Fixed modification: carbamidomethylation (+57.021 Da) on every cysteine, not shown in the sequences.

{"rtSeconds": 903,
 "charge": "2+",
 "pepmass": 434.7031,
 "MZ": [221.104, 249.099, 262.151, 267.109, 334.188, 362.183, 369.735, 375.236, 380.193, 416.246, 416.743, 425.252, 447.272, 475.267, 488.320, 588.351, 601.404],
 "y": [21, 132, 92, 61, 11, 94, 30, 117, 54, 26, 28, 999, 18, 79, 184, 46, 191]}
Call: MQGYDVR (tentative, 60%)
Observed mass: 867.392 Da
Peak identities: nothing assigned

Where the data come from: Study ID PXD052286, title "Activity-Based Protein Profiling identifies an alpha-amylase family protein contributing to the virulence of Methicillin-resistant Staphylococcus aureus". The sample was prepared from Staphylococcus aureus. The sample: strain: USA300 JE2; material: cells; medium: tryptic soy agar with 100 mM MgCl2; time: 24 h growth; extract: streptavidin enrichment of probe-labelled proteins. Proteolysis was carried out with trypsin. Note that the data were acquired on LTQ Orbitrap with CID fragmentation.